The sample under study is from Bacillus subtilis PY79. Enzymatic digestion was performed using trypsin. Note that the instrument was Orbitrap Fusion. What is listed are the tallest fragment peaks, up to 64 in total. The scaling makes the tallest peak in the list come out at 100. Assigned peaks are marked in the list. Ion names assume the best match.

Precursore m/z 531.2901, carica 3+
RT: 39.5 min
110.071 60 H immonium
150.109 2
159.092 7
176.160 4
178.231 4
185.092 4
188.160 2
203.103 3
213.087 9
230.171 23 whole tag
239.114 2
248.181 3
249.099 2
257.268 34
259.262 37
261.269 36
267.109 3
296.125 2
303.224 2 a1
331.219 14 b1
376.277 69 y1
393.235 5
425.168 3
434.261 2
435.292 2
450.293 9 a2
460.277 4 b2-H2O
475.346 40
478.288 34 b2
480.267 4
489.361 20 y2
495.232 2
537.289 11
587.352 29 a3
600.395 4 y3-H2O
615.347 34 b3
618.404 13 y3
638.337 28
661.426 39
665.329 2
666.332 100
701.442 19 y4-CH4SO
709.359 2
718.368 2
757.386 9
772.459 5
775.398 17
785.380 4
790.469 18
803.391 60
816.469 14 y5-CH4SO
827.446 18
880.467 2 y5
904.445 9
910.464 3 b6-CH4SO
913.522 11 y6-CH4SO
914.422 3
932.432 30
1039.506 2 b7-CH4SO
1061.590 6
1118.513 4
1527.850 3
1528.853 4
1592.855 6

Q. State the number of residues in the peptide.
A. Residue count: 9.

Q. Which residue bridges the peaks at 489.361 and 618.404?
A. The step is 129.043; glutamate (E) has residue mass 129.043 and matches it.

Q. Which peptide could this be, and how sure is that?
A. (tmt)-TFHPDM(ox)EIK(tmt)
ID confidence: secure

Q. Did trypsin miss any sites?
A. Missed cleavages: none.

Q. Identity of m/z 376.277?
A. The identity of the m/z 376.277 peak is y1: the last residue (K), charge 1+.

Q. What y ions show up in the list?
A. y1, y2, y3 and y5.

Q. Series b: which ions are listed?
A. b1, b2 and b3.